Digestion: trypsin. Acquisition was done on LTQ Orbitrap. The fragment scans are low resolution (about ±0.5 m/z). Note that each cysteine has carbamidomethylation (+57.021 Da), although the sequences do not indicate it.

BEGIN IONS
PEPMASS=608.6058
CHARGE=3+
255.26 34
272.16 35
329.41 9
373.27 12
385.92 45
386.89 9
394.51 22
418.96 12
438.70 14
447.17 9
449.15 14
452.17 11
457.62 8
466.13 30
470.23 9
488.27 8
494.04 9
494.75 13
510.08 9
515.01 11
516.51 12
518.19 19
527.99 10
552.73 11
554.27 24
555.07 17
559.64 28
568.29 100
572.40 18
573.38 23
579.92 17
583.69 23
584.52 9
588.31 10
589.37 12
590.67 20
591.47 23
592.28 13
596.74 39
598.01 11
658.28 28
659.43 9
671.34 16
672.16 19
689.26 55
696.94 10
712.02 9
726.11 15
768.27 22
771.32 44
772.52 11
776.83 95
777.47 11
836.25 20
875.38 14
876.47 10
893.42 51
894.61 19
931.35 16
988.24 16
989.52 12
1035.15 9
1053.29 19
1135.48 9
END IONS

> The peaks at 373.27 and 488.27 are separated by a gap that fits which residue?
Here the gap is 115.00, a match for aspartate (D) with its residue mass of 115.03.

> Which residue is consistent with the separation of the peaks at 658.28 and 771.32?
A gap of 113.04 fits leucine or isoleucine (L/I), residue mass 113.08.

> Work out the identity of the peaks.
272.16 y2; 373.27 y3; 488.27 y4; 689.26 y6; 418.96 y7^2; 893.42 y8; 447.17 y8^2; 583.69 y10^2; 658.28 b5; 771.32 b6; 931.35 b7; 466.13 b7^2; 494.75 b8^2; 1135.48 b9; 568.29 b9^2; 776.83 b13^2; 470.23 y4-H2O; 659.43 b5 13C; 772.52 b6 13C; 894.61 y8 13C

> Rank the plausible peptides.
{"HFVCNLCGFSNDTPR": "99%"}